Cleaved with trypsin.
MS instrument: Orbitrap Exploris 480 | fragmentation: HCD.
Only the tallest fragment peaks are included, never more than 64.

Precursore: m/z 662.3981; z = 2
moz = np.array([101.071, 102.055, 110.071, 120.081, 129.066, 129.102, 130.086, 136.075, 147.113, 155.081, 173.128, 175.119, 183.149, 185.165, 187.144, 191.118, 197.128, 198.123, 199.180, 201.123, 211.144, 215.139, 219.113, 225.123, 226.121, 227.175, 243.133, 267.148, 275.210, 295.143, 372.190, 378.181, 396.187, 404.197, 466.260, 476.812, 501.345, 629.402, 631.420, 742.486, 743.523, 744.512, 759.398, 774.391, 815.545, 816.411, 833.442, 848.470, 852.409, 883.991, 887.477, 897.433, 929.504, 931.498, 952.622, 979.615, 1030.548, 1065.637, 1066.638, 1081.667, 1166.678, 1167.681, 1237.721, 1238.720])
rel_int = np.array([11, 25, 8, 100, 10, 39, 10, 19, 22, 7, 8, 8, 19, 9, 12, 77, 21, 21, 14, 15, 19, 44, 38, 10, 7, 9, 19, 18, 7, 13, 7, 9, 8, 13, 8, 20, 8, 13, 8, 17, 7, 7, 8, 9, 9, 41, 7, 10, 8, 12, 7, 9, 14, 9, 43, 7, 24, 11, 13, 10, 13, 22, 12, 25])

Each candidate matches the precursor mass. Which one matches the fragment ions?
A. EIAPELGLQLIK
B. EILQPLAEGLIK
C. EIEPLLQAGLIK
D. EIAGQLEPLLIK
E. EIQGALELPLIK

Final answer: C, EIEPLLQAGLIK.

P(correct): 99%
Ions assigned: imm. Q (101.07); a1 (102.06); y1-18 (129.10); y1-17 (130.09); y1 (147.11); a2 (215.14); b2-18 (225.12); b2 (243.13); y9^2+ (476.81); y5 (501.35); y6 (629.40); y7 (742.49); y9 (952.62); y10 (1081.67)
Probably co-isolated: AFAGADTLATSYALATAIKK [z=3] - b2 (219.11); y2 (275.21); y6 (631.42); y10 (1065.64); y11 (1166.68); y12 (1237.72)